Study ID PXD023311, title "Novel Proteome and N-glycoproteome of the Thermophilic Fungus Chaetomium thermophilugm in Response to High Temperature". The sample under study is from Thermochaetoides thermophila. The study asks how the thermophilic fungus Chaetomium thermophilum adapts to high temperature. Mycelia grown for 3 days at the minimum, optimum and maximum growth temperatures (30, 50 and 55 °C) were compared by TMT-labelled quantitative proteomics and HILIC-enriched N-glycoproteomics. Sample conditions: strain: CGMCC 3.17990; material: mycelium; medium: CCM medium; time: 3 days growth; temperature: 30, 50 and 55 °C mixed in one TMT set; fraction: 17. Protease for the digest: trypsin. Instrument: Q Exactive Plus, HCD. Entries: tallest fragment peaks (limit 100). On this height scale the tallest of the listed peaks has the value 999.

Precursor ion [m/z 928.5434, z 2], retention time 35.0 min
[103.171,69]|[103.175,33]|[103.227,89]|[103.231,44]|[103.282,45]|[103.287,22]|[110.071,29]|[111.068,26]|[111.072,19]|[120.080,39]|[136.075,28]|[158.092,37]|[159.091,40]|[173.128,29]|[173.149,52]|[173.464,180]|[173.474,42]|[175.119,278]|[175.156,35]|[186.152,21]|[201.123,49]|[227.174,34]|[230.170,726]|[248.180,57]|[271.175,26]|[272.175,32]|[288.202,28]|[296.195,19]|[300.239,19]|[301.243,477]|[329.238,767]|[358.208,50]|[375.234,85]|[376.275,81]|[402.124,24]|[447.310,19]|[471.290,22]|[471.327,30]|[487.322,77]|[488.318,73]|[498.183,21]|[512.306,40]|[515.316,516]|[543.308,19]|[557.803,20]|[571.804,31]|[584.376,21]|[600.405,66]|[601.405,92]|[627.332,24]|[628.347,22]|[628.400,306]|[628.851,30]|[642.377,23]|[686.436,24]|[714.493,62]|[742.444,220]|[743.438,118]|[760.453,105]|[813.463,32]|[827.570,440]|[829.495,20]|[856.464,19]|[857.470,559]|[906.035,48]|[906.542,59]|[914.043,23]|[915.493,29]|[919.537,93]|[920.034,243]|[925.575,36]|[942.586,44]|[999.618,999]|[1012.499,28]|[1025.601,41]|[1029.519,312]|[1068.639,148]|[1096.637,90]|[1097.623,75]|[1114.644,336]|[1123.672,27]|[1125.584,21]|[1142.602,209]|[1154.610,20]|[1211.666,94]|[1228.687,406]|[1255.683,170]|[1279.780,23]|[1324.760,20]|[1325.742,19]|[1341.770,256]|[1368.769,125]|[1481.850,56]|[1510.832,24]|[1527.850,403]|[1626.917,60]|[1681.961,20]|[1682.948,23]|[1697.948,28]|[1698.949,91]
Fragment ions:
mz,ion
158.092,y1-NH3
159.091,imm. W
173.128,IS-CO internal
175.119,y1
201.123,IS internal
227.174,II internal
230.170,intact tag
271.175,y2-NH3
288.202,y2
301.243,a1
329.238,b1
358.208,y3-NH3
375.234,y3
402.124,NN[+0.9840]GD internal
471.290,y4-NH3
487.322,a2
488.318,y4
515.316,b2
584.376,y5-NH3
600.405,a3
601.405,y5
628.400,b3
742.444,b4
827.570,y7
857.470,b5
919.537,precursor-H2O²⁺
920.034,precursor-NH3²⁺
925.575,y8-NH3
999.618,y9
1012.499,b7-NH3
1029.519,b7
1096.637,y10-H2O
1097.623,y10-NH3
1114.644,y10
1125.584,b8-NH3
1142.602,b8
1211.666,y11-NH3
1228.687,y11
1255.683,b9
1341.770,y12
1368.769,b10
1481.850,b11
1510.832,y13-NH3
1527.850,y13
1681.961,b13
Ranking:
1. [+229.1629]-VWINN[+0.9840]GDIILISLR	99%
PTMs: a TMT 6/10/11-plex tag on the N-terminus and deamidation on N5
Monoisotopic mass: 1855.0770 Da
Precursor error: -2.6 ppm
Backbone bonds with an ion: 12 of 13
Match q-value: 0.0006
From protein: Eukaryotic translation initiation factor 1A (CTHT_0012590, G0S174)
Protein positions: 69-82
Taxon: Chaetomium thermophilum
Precursor neutral mass: 1855.072 Da
Residues whose order the peaks leave open: G6-D7